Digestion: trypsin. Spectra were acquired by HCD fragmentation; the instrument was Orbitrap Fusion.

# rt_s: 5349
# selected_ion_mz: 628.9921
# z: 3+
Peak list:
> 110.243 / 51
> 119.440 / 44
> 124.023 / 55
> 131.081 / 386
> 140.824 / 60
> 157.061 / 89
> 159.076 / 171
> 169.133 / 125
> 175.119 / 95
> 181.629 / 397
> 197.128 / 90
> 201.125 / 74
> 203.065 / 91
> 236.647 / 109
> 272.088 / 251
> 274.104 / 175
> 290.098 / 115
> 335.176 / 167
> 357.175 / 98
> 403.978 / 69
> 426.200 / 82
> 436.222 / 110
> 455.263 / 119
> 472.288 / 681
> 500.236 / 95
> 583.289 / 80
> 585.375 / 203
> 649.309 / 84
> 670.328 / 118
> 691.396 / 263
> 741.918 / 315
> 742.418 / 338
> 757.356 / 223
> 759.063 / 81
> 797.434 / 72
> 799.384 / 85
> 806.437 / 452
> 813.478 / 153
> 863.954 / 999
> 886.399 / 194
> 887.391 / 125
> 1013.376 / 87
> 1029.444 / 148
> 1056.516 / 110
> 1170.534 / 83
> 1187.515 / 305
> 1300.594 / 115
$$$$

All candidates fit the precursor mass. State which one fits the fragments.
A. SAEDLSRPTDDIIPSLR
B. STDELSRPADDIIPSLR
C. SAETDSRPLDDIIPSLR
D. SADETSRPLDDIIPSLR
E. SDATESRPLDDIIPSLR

The answer is D. Looking at matched b and y ions, we get 11 for A, 8 for B, 11 for C, 14 for D and 12 for E.

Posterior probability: 99%
Ions assigned: 863.954 -> y_15++, 472.288 -> y_4, 806.437 -> y_14++, 131.081 -> a_2, 742.418 -> y_13++ isotope, 741.918 -> y_13++, 1187.515 -> b_11, 691.396 -> y_12++, 585.375 -> y_5, 274.104 -> b_3, 159.076 -> b_2, 813.478 -> y_7, 455.263 -> y_4-NH3, 1300.594 -> b_12, 236.647 -> y_4++, 175.119 -> y_1, 799.384 -> b_15++, 201.125 -> SL internal, 797.434 -> y_14-H2O++